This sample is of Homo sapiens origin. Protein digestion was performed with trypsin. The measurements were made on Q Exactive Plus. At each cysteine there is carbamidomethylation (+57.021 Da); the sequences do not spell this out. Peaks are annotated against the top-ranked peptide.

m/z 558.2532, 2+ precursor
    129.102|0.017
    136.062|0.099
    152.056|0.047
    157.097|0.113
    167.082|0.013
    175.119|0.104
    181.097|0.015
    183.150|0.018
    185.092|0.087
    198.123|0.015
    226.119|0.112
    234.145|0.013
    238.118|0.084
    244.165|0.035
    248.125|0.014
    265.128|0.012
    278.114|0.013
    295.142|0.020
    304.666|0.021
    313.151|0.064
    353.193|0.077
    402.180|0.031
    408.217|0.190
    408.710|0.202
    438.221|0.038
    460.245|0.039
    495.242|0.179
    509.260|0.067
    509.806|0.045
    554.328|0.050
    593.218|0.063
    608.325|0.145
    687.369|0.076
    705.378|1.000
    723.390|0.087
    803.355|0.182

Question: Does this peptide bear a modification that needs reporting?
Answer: Yes, record phosphorylation on S8.

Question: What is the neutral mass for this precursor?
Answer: Computed: 1114.492 Da. Method: (m/z − 1.00728) × 2.

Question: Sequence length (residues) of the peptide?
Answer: 10 residues in total.

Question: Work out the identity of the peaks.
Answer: y1 175.119, y5 593.218, y7 803.355, y7++ 402.180, b2 185.092, b3 313.151, y4-H3PO4 438.221, y5-H3PO4 495.242, y5-H3PO4++ 248.125, y6-H3PO4 608.325, y6-H3PO4++ 304.666, y7-H3PO4 705.378, y7-H3PO4++ 353.193, b2-H2O 167.082, b3-H2O 295.142, a2 157.097, precursor-H3PO4++ 509.260, internal PQ-CO 198.123, internal PQ 226.119

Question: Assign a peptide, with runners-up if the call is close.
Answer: SPQPLGGS(+79.97)HR - 0.99

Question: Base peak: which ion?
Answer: m/z 705.378 represents y7-H3PO4, namely the last 7 residues (PLGGSHR), charge 1+ after loss of phosphoric acid.